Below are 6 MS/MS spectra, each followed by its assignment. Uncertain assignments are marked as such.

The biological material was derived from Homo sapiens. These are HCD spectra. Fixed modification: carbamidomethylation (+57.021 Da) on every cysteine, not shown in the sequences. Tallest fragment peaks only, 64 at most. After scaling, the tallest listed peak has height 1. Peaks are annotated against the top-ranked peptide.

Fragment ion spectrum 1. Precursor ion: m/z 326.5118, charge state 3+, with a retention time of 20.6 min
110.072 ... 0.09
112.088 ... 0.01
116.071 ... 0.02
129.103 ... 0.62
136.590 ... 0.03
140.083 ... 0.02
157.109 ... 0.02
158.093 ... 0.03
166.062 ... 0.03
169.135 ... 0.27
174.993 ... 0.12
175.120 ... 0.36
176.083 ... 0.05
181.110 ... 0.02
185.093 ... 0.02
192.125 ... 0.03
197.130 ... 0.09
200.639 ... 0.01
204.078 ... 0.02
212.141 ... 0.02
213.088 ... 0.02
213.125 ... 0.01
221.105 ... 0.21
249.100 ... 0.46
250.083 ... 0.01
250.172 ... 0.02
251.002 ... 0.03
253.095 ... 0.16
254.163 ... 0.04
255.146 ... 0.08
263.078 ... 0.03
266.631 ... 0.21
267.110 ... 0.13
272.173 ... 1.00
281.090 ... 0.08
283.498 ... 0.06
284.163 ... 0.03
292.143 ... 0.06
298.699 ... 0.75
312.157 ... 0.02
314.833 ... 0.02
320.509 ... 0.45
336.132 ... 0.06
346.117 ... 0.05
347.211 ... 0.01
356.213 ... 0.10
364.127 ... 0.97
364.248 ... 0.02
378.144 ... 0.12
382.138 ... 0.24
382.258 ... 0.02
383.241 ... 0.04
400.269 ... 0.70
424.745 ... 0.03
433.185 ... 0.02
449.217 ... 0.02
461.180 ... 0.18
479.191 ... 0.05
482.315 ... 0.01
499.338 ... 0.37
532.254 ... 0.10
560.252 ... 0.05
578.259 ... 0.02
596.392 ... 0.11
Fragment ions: 110.072 immonium H | 112.088 immonium R-NH3 | 136.590 y2^2 | 157.109 y1-H2O | 158.093 y1-NH3 | 169.135 internal PV-CO | 175.120 y1 | 185.093 internal DP-CO | 192.125 y3-NH3^2 | 197.130 internal PV | 200.639 y3^2 | 213.088 internal DP | 249.100 b2-H2O | 250.172 y4^2 | 253.095 internal HD | 254.163 y2-H2O | 255.146 y2-NH3 | 267.110 b2 | 272.173 y2 | 283.498 y7^3 | 298.699 y5^2 | 312.157 internal DPV | 320.509 precursor-H2O^3 | 347.211 y6-H2O^2 | 356.213 y6^2 | 364.127 b3-H2O | 382.138 b3 | 382.258 y3-H2O | 383.241 y3-NH3 | 400.269 y3 | 424.745 y7^2 | 449.217 internal HDPV | 461.180 b4-H2O | 479.191 b4 | 482.315 y4-NH3 | 499.338 y4 | 560.252 b5-H2O | 578.259 b5 | 596.392 y5
Peptide matches:
#1 EHDPVKPR (secure)
Formula: C42H68N14O13
Calculated monoisotopic mass: 976.5090 Da
Source protein: DNA polymerase eta (POLH, Q9Y253)
Species: Homo sapiens
Neutral mass: 976.514 Da
Residues the ladder does not order: none

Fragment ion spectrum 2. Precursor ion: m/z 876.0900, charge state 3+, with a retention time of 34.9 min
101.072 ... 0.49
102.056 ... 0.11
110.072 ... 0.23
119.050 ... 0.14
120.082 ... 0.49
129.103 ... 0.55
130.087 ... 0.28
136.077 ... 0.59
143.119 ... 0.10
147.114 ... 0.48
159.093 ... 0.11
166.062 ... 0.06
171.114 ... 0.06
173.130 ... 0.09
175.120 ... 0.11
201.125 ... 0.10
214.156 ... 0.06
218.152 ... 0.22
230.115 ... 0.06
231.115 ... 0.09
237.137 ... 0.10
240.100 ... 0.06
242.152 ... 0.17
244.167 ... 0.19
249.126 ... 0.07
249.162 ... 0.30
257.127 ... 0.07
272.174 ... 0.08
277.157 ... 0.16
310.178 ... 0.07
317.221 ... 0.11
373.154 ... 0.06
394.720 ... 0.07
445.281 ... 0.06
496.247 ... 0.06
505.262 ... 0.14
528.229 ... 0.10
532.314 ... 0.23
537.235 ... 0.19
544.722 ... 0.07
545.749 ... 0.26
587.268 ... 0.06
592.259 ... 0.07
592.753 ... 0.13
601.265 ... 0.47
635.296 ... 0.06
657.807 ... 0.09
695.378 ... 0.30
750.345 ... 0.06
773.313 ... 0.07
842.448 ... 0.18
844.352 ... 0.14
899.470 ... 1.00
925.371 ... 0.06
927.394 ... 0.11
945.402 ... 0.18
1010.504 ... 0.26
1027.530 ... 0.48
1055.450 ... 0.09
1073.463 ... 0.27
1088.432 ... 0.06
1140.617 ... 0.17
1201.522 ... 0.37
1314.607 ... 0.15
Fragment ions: 101.072 a1 | 102.056 immonium E | 110.072 immonium H | 120.082 immonium F | 129.103 y1-H2O | 130.087 y1-NH3 | 136.077 immonium Y | 143.119 internal VA-CO | 147.114 y1 | 171.114 internal VA | 201.125 y2-NH3 | 214.156 internal QL-CO | 218.152 y2 | 242.152 internal QL | 249.162 internal IY-CO | 277.157 internal IY | 317.221 y3 | 445.281 y4 | 505.262 y9-H2O^2 | 532.314 y5 | 695.378 y6 | 842.448 y7 | 899.470 y8 | 1010.504 y9-NH3 | 1027.530 y9 | 1140.617 y10
Peptide matches:
#1 QRIYEDHDATQ[+0.9840]QLQGFYSQVAK (uncertain)
#2 QRIYEDHDATQQ[+0.9840]LQGFYSQVAK (outside chance)
#3 QRIYEDHDATQQLQGFYSQVAK with an M+1 precursor (outside chance)
Source protein: Inter-alpha-trypsin inhibitor heavy chain H1 (ITIH1, P19827)
Species: Homo sapiens
Neutral mass: 2625.248 Da

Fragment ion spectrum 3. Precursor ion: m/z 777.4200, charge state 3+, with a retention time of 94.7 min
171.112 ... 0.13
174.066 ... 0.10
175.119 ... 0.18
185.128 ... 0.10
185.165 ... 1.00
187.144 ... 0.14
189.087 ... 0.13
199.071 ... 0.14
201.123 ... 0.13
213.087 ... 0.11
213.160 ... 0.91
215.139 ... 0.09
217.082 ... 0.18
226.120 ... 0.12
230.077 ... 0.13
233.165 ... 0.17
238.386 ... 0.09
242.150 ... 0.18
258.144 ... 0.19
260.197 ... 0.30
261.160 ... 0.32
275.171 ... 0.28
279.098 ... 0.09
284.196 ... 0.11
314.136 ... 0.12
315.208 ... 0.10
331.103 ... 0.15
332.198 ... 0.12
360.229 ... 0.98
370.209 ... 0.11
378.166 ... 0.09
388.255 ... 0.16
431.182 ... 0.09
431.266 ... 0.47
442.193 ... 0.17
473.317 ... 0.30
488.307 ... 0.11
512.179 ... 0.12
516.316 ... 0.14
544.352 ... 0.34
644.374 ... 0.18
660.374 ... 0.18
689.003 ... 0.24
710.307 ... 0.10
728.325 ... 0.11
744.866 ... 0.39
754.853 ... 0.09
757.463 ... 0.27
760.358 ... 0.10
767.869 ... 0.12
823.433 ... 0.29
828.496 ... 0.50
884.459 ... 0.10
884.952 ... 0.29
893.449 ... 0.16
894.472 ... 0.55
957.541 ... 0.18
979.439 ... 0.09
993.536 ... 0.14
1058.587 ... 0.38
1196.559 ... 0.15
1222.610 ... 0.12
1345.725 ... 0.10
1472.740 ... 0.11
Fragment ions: 185.128 internal IA | 185.165 a2 | 189.087 internal TD-CO | 199.071 internal TD-H2O | 213.160 b2 | 217.082 internal TD | 233.165 internal FI-CO | 242.150 internal LQ | 258.144 y2-NH3 | 261.160 internal FI | 275.171 y2 | 314.136 internal PTD | 332.198 internal FIA | 360.229 b3 | 370.209 internal LQQ | 388.255 y3 | 431.266 internal VFIA | 442.193 internal PTDQ | 473.317 b4 | 516.316 y4 | 544.352 b5 | 644.374 y5 | 757.463 y6 | 828.496 y7 | 884.459 y16-H2O^2 | 884.952 y16-NH3^2 | 893.449 y16^2 | 957.541 y8 | 1058.587 y9
Peptide matches:
#1 IVFIAPTDQGTQTEALQQLQK with an M+1 precursor (probable)
Formula: C103H169N27O34
Calculated monoisotopic mass: 2328.2325 Da
Source protein: 55 kDa erythrocyte membrane protein (MPP1, Q00013)
Species: Homo sapiens
Neutral mass: 2329.238 Da (M+1 peak)
Residues the ladder does not order: I1-V2, P6-Q12, Q20-K21

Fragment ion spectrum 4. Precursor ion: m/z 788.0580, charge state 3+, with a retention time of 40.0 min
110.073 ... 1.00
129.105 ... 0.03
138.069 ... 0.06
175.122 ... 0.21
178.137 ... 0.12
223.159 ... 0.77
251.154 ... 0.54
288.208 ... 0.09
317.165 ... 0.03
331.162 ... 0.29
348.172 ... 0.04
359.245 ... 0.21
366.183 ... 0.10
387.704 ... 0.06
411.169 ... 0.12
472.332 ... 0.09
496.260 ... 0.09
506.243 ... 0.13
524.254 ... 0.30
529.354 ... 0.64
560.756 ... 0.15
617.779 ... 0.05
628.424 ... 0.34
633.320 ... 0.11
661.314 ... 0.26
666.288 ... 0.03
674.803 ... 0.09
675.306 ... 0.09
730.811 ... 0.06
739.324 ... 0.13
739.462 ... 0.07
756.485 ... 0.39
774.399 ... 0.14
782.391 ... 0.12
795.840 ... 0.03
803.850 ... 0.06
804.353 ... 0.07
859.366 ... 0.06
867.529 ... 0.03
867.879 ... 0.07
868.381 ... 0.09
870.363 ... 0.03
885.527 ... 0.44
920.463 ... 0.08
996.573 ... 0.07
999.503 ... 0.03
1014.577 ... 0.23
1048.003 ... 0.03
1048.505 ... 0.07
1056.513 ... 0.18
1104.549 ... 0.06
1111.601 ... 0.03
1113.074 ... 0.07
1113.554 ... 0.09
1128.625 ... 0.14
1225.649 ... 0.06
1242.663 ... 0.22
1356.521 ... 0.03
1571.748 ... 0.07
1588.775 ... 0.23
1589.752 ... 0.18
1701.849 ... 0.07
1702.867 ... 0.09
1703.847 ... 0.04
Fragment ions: 110.073 immonium H | 175.122 y1 | 288.208 y2 | 359.245 y3 | 366.183 internal HID | 472.332 y4 | 529.354 y5 | 628.424 y6 | 739.462 y7-NH3 | 756.485 y7 | 885.527 y8 | 1014.577 y9 | 1111.601 y10-NH3 | 1128.625 y10 | 1242.663 y11
Peptide matches:
#1 RHIDSAYLYNNEEQVGLAIR with an M+1 precursor (favoured)
Neutral mass: 2361.152 Da (M+1 peak)

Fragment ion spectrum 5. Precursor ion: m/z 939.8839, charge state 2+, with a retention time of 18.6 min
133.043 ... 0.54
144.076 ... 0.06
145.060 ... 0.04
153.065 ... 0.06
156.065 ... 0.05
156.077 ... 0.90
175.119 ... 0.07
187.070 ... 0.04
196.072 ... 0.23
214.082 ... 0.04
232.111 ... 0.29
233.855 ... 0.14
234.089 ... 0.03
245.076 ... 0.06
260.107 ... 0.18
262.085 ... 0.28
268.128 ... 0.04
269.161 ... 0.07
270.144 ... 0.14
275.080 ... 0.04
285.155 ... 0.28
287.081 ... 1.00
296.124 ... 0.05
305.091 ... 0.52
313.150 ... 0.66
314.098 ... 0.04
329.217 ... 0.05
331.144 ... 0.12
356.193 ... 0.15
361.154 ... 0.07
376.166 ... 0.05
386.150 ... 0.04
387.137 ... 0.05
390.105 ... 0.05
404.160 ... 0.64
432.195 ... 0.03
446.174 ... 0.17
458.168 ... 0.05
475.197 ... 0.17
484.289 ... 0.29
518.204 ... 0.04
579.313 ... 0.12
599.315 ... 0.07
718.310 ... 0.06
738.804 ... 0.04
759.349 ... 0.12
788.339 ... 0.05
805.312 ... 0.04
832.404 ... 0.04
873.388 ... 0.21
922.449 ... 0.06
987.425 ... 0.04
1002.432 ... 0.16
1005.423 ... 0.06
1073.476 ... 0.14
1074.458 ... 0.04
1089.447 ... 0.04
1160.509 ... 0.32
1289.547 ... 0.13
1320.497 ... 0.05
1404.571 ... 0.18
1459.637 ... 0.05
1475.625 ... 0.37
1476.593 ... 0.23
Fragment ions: 133.043 immonium C(cam) | 145.060 b1 | 156.077 y1 | 187.070 internal AD | 232.111 internal CV-CO | 245.076 internal DE | 260.107 internal CV | 269.161 y2 | 275.080 internal NC | 287.081 b2-H2O | 305.091 b2 | 329.217 internal KSL | 331.144 internal CVA | 356.193 y3 | 376.166 a3 | 386.150 b3-H2O | 390.105 internal NCD | 404.160 b3 | 446.174 internal CVAD | 475.197 b4 | 484.289 y4 | 518.204 internal NCDK | 599.315 y5 | 759.349 y6 | 873.388 y7 | 1002.432 y8 | 1073.476 y9 | 1160.509 y10 | 1289.547 y11 | 1404.571 y12
Peptide matches:
#1 [+43.0058]-TCVADESAENCDKSLH (secure)
Formula: C72H115N23O32S2
Calculated monoisotopic mass: 1877.7520 Da
Source protein: Albumin (ALB, P02768)
Species: Homo sapiens
Neutral mass: 1877.753 Da
Residues the ladder does not order: none

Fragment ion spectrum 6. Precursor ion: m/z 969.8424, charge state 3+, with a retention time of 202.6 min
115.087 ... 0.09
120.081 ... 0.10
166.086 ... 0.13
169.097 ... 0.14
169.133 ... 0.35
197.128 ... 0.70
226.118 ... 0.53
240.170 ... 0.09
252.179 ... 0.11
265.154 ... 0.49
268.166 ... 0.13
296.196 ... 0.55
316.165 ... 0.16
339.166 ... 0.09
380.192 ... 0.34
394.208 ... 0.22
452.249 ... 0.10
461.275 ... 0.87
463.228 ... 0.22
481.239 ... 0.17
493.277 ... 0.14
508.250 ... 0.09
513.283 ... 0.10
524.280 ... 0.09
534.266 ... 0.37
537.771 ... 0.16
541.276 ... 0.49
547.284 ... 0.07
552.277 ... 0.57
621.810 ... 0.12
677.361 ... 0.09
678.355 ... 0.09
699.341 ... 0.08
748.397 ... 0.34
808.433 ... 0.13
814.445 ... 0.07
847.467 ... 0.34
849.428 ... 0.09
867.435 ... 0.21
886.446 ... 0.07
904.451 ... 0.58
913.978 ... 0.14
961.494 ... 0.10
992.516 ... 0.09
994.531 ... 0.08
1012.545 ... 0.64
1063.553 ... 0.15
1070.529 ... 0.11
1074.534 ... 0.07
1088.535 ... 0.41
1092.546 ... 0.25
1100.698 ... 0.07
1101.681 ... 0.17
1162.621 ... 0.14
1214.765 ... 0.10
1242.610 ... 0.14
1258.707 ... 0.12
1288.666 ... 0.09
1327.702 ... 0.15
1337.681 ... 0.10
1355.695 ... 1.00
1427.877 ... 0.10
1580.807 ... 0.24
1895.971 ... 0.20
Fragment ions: 120.081 immonium F | 166.086 y1 | 169.097 b2 | 265.154 y2 | 268.166 internal PGL | 296.196 internal PVV | 316.165 internal PAF | 339.166 internal PSPG | 380.192 internal PPGQ | 394.208 internal PQPA | 452.249 internal PSPGL | 461.275 y4 | 481.239 internal PPGQT | 493.277 internal PGLPQ | 541.276 internal PQPAF | 547.284 internal PPPAPS | 552.277 internal PPGQTA | 886.446 b10-H2O | 904.451 b10 | 994.531 y10-H2O | 1012.545 y10 | 1070.529 b12-H2O | 1088.535 b12 | 1242.610 b14 | 1327.702 y13 | 1337.681 b15-H2O | 1355.695 b15 | 1580.807 b17 | 1895.971 b20
Peptide matches:
#1 APQSTGPPPAPSPGLPQPAFPPGQTAPVVF (probable)
Formula: C136H203N33O38
Calculated monoisotopic mass: 2906.4967 Da
Source protein: Eukaryotic translation initiation factor 4 gamma 1 (EIF4G1, Q04637)
Species: Homo sapiens
Neutral mass: 2906.505 Da
Residues the ladder does not order: A1-P2, Q3-A10, P11-S12, P13-G14, P16-Q17, P18-F20, P21-A26, P27-V28